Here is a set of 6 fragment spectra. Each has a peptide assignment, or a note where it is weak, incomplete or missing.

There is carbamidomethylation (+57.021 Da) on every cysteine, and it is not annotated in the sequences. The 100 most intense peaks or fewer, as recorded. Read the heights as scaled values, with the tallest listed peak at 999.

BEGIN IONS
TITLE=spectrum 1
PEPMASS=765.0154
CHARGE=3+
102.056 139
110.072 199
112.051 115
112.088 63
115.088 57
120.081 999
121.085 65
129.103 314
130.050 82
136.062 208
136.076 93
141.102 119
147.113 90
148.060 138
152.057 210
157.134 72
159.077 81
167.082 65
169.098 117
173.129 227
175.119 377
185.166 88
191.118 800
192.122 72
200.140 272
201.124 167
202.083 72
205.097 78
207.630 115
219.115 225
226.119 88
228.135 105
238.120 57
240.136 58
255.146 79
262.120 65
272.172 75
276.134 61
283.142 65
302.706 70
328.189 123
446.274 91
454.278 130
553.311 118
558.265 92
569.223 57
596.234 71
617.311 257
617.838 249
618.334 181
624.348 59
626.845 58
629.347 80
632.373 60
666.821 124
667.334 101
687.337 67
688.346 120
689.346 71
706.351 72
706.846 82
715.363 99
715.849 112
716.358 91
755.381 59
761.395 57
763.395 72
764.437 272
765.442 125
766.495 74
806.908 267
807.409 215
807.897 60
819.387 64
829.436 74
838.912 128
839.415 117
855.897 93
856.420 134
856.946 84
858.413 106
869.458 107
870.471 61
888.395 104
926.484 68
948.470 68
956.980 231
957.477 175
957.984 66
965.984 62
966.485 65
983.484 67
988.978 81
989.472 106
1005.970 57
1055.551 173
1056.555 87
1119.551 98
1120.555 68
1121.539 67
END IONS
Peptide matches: {"AFGGSVSSGSRT[Phospho]PENM[Oxidation]SVASLR": "50%", "AFGGSVSS[Phospho]GSRTPENM[Oxidation]SVASLR": "20%", "AFGGSVSSGS[Phospho]RTPENM[Oxidation]SVASLR": "15%", "anything else": "15%"}
The fragments leave the site open.
Matched peaks under the best match: immonium E 102.056; immonium R-NH3 112.088; immonium F 120.081; immonium F isotope 121.085; y1 175.119; a2 191.118; a2 isotope 192.122; int. GGS 202.083; b2 219.115; int. FGG 262.120; b3 276.134; y4 446.274; y6 632.373; y7-H2O 761.395; y16-H3PO4^2+ 838.912; y16-H3PO4^2+ isotope 839.415; y20-H3PO4^2+ 988.978; y20-H3PO4^2+ isotope 989.472; y10-CH4SO 1055.551; y10-CH4SO isotope 1056.555; y10 1119.551; y10 isotope 1120.555

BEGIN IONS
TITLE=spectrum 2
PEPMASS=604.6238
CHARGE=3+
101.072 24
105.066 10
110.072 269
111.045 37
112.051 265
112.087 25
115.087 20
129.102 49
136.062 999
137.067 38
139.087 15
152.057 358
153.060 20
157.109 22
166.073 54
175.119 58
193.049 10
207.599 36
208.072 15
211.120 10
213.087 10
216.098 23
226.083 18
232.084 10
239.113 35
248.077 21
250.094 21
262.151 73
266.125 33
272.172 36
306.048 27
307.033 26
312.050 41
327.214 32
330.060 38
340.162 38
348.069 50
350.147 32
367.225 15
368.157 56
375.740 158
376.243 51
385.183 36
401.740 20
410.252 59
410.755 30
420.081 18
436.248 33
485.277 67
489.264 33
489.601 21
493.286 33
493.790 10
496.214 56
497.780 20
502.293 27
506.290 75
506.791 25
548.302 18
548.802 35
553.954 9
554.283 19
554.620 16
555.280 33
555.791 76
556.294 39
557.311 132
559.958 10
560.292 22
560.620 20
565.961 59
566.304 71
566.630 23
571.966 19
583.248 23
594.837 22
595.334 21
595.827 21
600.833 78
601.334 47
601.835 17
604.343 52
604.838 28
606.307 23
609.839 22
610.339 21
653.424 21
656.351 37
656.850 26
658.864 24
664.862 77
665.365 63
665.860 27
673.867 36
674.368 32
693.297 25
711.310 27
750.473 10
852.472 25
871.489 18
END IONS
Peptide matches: {"[Acetyl]-STHQSQPSS[Phospho]PPKRPR": "95%"}
Matched peaks: immonium Q 101.072; immonium H 110.072; immonium R-NH3 112.087; y1-H2O 157.109; y1 175.119; b2-H2O 213.087; y2 272.172; y5^2+ 327.214; a3 340.162; b3-H2O 350.147; y6-NH3^2+ 367.225; b3 368.157; y6^2+ 375.740; y6^2+ isotope 376.243; y7-H3PO4^2+ 410.252; y7-H3PO4^2+ isotope 410.755; b4 496.214; y9-H3PO4^2+ 502.293; precursor-H3PO4^3+ 571.966; b5 583.248; y10-H2O^2+ 606.307; y11-H3PO4^2+ 609.839; y11-H3PO4^2+ isotope 610.339; y5 653.424; y12-H3PO4^2+ 673.867; y12-H3PO4^2+ isotope 674.368; b6-H2O 693.297; b6 711.310; y6 750.473

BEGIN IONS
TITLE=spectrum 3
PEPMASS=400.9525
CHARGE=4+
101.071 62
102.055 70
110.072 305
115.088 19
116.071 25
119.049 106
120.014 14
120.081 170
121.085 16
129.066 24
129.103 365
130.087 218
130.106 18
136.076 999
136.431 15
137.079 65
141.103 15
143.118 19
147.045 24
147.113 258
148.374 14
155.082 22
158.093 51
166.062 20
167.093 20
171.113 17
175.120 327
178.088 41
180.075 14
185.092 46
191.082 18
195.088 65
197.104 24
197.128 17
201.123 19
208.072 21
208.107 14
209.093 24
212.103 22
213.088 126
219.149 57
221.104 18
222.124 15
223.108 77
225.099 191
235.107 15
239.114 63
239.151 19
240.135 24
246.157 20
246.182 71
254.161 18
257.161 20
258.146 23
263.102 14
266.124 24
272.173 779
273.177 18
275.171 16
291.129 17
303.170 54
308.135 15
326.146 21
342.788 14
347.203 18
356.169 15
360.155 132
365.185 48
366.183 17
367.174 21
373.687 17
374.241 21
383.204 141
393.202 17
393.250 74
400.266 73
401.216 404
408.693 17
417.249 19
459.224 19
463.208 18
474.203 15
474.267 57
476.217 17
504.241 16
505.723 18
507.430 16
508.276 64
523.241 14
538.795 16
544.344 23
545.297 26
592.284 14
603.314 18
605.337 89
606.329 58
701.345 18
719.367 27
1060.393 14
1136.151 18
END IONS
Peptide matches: {"YSHTHQKNPDFVK": "99%"}
Matched peaks: immonium Q 101.071; immonium H 110.072; immonium F 120.081; immonium F isotope 121.085; y1-H2O 129.103; y1-NH3 130.087; y1-H2O isotope 130.106; immonium Y 136.076; immonium Y isotope 137.079; y1 147.113; y3^2+ 197.128; a2 223.108; y2 246.182; y5^2+ 303.170; int. SHT-H2O 308.135; int. SHT 326.146; int. PDF 360.155; b9^3+ 365.185; int. THQ 367.174; y3 393.250; int. PDFV 459.224; int. SHTH 463.208; y4 508.276; y5 605.337; y6 719.367

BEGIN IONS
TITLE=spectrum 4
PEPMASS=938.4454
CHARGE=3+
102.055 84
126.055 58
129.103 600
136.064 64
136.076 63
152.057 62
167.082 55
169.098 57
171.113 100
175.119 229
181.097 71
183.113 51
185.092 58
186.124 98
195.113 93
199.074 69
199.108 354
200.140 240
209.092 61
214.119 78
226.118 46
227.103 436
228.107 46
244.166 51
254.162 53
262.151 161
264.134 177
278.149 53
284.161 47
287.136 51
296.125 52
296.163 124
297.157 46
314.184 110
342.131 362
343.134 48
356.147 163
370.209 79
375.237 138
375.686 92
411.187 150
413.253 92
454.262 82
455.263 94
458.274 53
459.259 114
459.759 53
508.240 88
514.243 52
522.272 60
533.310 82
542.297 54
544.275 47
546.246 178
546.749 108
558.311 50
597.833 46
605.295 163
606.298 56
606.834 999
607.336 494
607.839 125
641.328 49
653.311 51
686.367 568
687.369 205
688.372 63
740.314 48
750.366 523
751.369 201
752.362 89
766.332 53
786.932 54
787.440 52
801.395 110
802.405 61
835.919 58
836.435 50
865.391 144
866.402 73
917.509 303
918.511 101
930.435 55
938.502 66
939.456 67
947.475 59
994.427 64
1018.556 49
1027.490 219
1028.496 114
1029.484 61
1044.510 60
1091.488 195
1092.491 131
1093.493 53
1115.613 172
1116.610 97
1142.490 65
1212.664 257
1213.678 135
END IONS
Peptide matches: {"SSTAKS[Phospho]PPPPTDPEEPPTPSSIGTSIR": "45%", "S[Phospho]STAKSPPPPTDPEEPPTPSSIGTSIR": "30%", "SS[Phospho]TAKSPPPPTDPEEPPTPSSIGTSIR": "5%", "anything else": "20%"}
The fragments leave the site open.
Matched peaks under the best match: immonium E 102.055; y1 175.119; int. PPT-H2O 278.149; int. PPT 296.163; int. DPE 342.131; int. DPE isotope 343.134; int. PEE 356.147; y3 375.237; int. PPTD 411.187; y4-H2O 458.274; y9^2+ 459.259; y9^2+ isotope 459.759; int. PPPTD 508.240; y5 533.310; b6-H3PO4 544.275; y11^2+ 558.311; y12-H2O^2+ 597.833; int. PPPPTD 605.295; int. PPPPTD isotope 606.298; y12^2+ 606.834; y12^2+ isotope 607.336; y12^2+ 2nd isotope 607.839; b7-H3PO4 641.328; b15-H3PO4^2+ 752.362; y9 917.509; y9 isotope 918.511; y10 1018.556; y11 1115.613; y11 isotope 1116.610; y12 1212.664; y12 isotope 1213.678

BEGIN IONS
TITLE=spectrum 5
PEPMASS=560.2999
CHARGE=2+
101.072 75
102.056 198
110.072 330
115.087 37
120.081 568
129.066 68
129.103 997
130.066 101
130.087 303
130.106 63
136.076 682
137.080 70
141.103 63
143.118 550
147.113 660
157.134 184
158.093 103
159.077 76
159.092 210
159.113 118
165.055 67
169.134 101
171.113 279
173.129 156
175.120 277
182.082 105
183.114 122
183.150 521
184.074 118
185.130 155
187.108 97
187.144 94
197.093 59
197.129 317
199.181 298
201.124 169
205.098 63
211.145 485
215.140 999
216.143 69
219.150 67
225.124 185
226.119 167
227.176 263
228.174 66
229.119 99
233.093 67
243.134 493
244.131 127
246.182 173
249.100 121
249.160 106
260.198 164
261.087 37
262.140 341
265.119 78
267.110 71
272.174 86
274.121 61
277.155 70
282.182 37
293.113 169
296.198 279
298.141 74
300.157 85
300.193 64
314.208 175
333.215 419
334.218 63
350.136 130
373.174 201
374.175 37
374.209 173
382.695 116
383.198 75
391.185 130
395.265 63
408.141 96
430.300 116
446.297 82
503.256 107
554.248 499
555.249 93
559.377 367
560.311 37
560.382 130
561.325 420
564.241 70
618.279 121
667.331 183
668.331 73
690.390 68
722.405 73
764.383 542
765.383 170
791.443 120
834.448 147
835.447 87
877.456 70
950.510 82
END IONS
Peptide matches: {"ELLPLYEDK": "99%"}
Matched peaks: a1 102.056; y1-H2O 129.103; y1-NH3 130.087; y1-H2O isotope 130.106; immonium Y 136.076; immonium Y isotope 137.080; y1 147.113; a2 215.140; a2 isotope 216.143; b2-H2O 225.124; b2 243.134; y2-H2O 244.131; y2 262.140; y3-H2O 373.174; y3-H2O isotope 374.175; int. PLY 374.209; y6^2+ 382.695; y6^2+ isotope 383.198; y3 391.185; int. YED 408.141; y4 554.248; y4 isotope 555.249; int. PLYED 618.279; y5 667.331; y5 isotope 668.331; y6 764.383; y6 isotope 765.383

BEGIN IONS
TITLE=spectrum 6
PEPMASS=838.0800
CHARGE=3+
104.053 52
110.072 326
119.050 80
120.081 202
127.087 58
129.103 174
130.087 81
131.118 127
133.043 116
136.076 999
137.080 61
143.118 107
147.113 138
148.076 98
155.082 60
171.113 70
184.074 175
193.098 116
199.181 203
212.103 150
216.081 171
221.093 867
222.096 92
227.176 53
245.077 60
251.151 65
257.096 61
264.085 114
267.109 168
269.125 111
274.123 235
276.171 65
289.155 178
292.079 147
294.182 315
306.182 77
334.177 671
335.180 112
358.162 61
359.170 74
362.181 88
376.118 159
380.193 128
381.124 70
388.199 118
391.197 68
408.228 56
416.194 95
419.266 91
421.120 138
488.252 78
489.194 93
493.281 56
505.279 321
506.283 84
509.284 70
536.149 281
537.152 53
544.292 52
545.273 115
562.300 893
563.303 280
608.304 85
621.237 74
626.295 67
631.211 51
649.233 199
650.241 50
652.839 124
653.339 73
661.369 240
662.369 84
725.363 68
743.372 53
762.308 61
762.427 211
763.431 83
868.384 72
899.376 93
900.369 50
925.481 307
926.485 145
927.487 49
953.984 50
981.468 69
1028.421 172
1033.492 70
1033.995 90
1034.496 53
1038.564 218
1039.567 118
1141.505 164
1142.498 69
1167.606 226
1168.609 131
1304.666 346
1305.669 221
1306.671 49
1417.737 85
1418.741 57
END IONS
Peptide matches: {"YGIICMEDLIHEIYTVGPNFK": "99%"}
Matched peaks: immonium M 104.053; immonium H 110.072; immonium F 120.081; int. GP-CO 127.087; y1-H2O 129.103; y1-NH3 130.087; immonium C(cam) 133.043; immonium Y 136.076; immonium Y isotope 137.080; int. GI-CO 143.118; y1 147.113; int. GP 155.082; int. GI 171.113; a2 193.098; int. II-CO 199.181; int. PN 212.103; b2 221.093; b2 isotope 222.096; int. II 227.176; int. ED 245.077; int. IH 251.151; int. CM-CO 264.085; int. HE 267.109; int. GPN 269.125; int. IC 274.123; y2-H2O 276.171; int. CM 292.079; y2 294.182; a3 306.182; b3 334.177; b3 isotope 335.180; int. EDL 358.162; int. PNF 359.170; int. IHE-H2O 362.181; int. MED 376.118; int. IHE 380.193; y3-NH3 391.197; y3 408.228; int. GPNF 416.194; int. CME 421.120; y4-NH3 488.252; int. LIHE 493.281; y4 505.279; y4 isotope 506.283; int. CMED 536.149; int. CMED isotope 537.152; y5-NH3 545.273; y5 562.300; y5 isotope 563.303; y11^2+ 652.839; y11^2+ isotope 653.339; y6 661.369; y6 isotope 662.369; y8 925.481; y8 isotope 926.485; y8 2nd isotope 927.487; y17^2+ 1033.492; y17^2+ isotope 1033.995; y17^2+ 2nd isotope 1034.496; y9 1038.564; y9 isotope 1039.567; y10 1167.606; y10 isotope 1168.609; y11 1304.666; y11 isotope 1305.669; y11 2nd isotope 1306.671

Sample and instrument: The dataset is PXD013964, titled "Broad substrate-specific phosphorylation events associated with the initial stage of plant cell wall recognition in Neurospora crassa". Organism: Neurospora crassa. Protease used: trypsin. Source instrument: Q Exactive.